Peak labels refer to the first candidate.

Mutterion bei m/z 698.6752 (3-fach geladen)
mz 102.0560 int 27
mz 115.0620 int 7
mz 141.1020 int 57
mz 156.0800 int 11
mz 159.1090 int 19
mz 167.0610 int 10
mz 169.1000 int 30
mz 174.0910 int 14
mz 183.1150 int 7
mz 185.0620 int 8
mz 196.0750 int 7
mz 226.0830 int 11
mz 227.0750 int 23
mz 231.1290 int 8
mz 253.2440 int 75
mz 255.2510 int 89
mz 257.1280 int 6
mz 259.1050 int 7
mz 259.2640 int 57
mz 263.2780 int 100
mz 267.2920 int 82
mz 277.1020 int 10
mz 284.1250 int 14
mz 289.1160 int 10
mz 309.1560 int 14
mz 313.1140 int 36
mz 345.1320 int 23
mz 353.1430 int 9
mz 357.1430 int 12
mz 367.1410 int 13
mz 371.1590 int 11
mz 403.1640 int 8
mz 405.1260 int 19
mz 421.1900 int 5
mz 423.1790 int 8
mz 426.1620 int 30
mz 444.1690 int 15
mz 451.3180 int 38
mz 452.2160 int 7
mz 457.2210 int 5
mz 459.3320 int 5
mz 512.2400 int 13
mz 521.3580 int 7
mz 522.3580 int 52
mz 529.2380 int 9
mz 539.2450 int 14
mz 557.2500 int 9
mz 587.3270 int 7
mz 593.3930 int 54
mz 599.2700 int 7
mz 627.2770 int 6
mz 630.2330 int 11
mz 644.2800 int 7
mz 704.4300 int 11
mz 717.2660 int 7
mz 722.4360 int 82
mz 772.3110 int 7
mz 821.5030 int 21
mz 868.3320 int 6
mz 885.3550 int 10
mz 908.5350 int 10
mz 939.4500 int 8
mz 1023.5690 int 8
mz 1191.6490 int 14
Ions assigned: 102.0560 (E immonium), 284.1250 (internal-PAD), 357.1430 (b3), 426.1620 (b4-H2O), 444.1690 (b4), 451.3180 (y1), 522.3580 (y2), 539.2450 (b5-H2O), 557.2500 (b5), 587.3270 (y9-H2O++), 593.3930 (y3), 599.2700 (internal-PADSVE), 644.2800 (b6), 704.4300 (y4-H2O), 722.4360 (y4), 821.5030 (y5), 885.3550 (b9-H2O), 908.5350 (y6), 1023.5690 (y7), 1191.6490 (y9)
Suggested sequence: (ac)-AENSLSDGSPADSVEAAK(tmtpro)
Chance of being right: 0.99
PTMs: acetylation on the N-terminus and a TMTpro tag on K18
Theoretical neutral mass: 2093.0085 Da
Cleavages seen: 12 of 17
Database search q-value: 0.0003
Organism: Cricetulus griseus
Order not shown by the fragments: A1-N3, D7-S9, P10-A11

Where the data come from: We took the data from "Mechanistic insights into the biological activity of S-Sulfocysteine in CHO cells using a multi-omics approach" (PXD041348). The sample comes from Cricetulus griseus. Experimental condition: run type: fraction series; strain: CHO-K1 GS; material: cells; extract: tryptic peptides, high pH reversed-phase fraction; fraction: fraction 1. Peptides were produced with trypsin as the protease. Data were collected on timsTOF Pro.